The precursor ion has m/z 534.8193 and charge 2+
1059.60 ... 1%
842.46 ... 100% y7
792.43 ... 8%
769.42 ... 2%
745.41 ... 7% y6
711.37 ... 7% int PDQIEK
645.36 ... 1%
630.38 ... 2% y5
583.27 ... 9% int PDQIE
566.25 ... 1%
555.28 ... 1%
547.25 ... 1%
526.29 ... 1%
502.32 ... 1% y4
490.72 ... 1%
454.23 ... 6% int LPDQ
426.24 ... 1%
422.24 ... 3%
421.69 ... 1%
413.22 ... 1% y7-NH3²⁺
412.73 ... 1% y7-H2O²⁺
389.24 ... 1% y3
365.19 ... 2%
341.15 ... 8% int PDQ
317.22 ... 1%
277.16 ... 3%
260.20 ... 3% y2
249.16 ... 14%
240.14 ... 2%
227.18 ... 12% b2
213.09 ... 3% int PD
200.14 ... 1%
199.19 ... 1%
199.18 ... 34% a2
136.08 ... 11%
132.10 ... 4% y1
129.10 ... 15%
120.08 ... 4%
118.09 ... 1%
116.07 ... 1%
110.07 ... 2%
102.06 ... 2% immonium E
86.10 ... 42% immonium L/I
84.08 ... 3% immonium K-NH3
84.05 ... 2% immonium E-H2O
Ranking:
  LLPDQIEKL: 99%
Modifications: none
Formula: C49H85N11O15
Theoretical neutral mass: 1067.6227 Da
Precursor error: +1.3 ppm
Matched intensity: 75%
Cleavages seen: 7 of 8
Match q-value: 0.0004
Protein match: Oxidation resistance protein 1 (OXR1, Q8N573)
Observed mass: 1067.624 Da
Stretches of unproven order: none

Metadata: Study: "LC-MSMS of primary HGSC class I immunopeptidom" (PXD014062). Sampled organism(s): Homo sapiens. Enzyme: none (no digestion step). The instrument used was Q Exactive HF.